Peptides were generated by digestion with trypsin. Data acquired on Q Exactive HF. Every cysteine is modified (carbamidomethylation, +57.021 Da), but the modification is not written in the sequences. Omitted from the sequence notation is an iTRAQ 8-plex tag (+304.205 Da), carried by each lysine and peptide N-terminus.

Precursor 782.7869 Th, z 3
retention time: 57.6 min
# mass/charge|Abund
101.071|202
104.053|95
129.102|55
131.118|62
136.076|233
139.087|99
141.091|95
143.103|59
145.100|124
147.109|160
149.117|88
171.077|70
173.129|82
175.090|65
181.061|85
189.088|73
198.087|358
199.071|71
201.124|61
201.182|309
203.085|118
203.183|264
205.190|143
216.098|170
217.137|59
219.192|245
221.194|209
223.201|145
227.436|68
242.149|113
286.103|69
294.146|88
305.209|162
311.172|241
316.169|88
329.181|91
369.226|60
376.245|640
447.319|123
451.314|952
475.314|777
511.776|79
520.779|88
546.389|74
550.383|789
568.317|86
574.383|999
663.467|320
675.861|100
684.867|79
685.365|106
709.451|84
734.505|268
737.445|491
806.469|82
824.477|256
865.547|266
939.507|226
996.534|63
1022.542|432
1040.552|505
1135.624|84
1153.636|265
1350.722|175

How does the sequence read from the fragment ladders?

The precursor ion (m/z 782.7869, charge 3+) has a neutral mass of 2345.339 Da.

In the y series, reading runs from the C-terminus and begins at water plus a proton (19.018):
y1 451.314: +432.296 = K(+304.21)
y2 550.383: +99.069 = V
y3 663.467: +113.084 = L/I
y4 734.505: +71.038 = A
y5 865.547: +131.042 = M
Step from the last y ion to MH+: 1480.80 = a stretch of undetermined residues

The b series is read from the N-terminus and starts from a proton (1.007):
b1 376.245: +375.238 = A with the terminal +304.21
b2 475.314: +99.069 = V
b3 574.383: +99.069 = V
b4 737.445: +163.062 = Y
b5 824.477: +87.032 = S
b6 939.507: +115.030 = a gap consistent with D
b7 1040.552: +101.045 = T
b8 1153.636: +113.084 = L/I

From b 1153.636, y 865.547 and the neutral mass: 328.17 = a stretch of undetermined residues

Together the steps give AVVYS(115.030 Da)TL(328.17 Da)MALVK, with each open stretch written as its mass. Mass does not tell L from I, so L stands for either.

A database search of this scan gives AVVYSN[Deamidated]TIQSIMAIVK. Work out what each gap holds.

115.030: N[Deamidated], 115.027 by calculation
328.17: QSI, 328.175 by calculation
Peptide mass: 2345.349 Da (calculated).

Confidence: firm, 99%
Annotated peaks:
m/z 451.31: y1
m/z 550.38: y2
m/z 663.47: y3
m/z 734.51: y4
m/z 865.55: y5
m/z 376.25: b1
m/z 475.31: b2
m/z 574.38: b3
m/z 737.45: b4
m/z 824.48: b5
m/z 939.51: b6
m/z 1040.55: b7
m/z 1153.64: b8
m/z 806.47: b5-H2O
m/z 1022.54: b7-H2O
m/z 1135.62: b8-H2O
m/z 1350.72: b10-H2O
m/z 447.32: a2
m/z 546.39: a3
m/z 709.45: a4
m/z 173.13: internal SI-CO
m/z 175.09: internal MA-CO
m/z 198.09: internal QS-H2O
m/z 201.12: internal SI
m/z 203.09: internal MA
m/z 216.10: internal QS
m/z 242.15: internal IQ
m/z 311.17: internal IQS-H2O
m/z 316.17: internal IMA
m/z 329.18: internal IQS
m/z 101.07: imm(Q)
m/z 104.05: imm(M)
m/z 136.08: imm(Y)
m/z 305.21: whole tag